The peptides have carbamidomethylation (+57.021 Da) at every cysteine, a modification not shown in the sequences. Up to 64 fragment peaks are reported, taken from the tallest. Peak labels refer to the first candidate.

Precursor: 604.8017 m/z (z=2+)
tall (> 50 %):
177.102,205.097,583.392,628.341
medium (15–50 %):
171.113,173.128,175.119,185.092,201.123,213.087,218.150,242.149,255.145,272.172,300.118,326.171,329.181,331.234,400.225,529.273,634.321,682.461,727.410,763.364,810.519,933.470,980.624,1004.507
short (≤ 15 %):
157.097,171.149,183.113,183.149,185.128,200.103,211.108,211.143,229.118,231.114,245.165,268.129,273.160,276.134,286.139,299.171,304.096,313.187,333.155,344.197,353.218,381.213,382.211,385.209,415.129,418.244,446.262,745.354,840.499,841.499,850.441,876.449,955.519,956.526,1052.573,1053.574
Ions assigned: 218.150 y2, 331.234 y3, 446.262 y4, 634.321 y6, 763.364 y7, 876.449 y8, 933.470 y9, 1004.507 y10, 205.097 b2, 276.134 b3, 333.155 b4, 201.123 y2-NH3, 745.354 y7-H2O, 177.102 a2, 242.149 int AGL, 304.096 int GMD
Best hit: GFAGLEGMDLAK [0.99]
Molecular formula: C53H85N13O17S; Theoretical neutral mass: 1207.5907 Da; Mass error: -1.5 ppm; Cleavages seen: 8 of 11; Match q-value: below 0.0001; Protein match: Carbamoyl phosphate synthase small chain (carA, Q5LTN6); Protein's organism: Ruegeria pomeroyi; Measured neutral mass: 1207.589 Da
Probably mixed in: SIQALGVSPDIVVEQPR, charge 3, m/z 603.33; its peaks: 175.119 y1, 272.172 y2, 329.181 b3, 529.273 y4, 628.341 y5, 727.410 y6, 955.519 y8, 1052.573 y9

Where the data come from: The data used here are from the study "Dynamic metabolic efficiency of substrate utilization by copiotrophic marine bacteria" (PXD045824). Species listed for the study: Alteromonas macleodii and Ruegeria pomeroyi DSS-3. Sample conditions: strain: DSS-3; material: cells; medium: glucose + acetate. Protease for the digest: trypsin. Data were collected on Orbitrap Fusion.